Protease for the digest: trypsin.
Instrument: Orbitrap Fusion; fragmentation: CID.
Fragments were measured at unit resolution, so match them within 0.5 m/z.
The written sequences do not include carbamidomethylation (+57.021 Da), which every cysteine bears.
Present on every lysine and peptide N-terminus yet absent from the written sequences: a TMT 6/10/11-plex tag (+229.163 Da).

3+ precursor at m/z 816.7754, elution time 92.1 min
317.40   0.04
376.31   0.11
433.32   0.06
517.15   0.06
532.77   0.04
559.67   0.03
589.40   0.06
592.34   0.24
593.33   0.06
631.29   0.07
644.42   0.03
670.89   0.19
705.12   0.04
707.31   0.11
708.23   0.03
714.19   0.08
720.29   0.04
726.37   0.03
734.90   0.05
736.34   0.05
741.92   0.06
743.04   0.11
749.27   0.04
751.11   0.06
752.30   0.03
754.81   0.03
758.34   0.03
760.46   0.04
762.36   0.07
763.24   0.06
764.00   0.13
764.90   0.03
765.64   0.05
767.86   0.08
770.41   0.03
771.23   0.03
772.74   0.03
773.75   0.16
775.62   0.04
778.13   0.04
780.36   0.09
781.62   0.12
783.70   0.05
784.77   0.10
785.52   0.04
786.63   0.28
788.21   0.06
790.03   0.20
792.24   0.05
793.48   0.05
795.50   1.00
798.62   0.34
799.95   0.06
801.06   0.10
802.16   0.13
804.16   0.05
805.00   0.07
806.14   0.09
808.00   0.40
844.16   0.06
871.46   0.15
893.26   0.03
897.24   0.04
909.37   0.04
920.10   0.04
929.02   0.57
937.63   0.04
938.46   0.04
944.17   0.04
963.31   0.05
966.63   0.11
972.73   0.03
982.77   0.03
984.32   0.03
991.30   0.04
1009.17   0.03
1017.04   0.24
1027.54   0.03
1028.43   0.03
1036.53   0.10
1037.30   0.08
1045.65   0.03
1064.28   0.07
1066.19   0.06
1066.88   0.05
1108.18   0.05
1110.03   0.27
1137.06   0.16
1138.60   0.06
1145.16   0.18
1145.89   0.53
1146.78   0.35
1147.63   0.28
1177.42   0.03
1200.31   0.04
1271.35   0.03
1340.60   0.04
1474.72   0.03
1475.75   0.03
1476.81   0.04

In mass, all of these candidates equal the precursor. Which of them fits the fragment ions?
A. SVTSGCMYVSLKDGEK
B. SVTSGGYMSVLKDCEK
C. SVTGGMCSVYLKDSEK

(C)
Matched b and y fragment ions: 11 for A, 10 for B and 28 for C.

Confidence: confident
Ions assigned:
* 376.31 = y1
* 592.34 = y3
* 593.33 = y3 13C
* 631.29 = b5
* 670.89 = y7++
* 707.31 = y4
* 708.23 = y4 13C
* 762.36 = b6
* 764.00 = y9++
* 844.16 = y10++
* 871.46 = b12++
* 929.02 = b13++
* 966.63 = y13++
* 1017.04 = y14++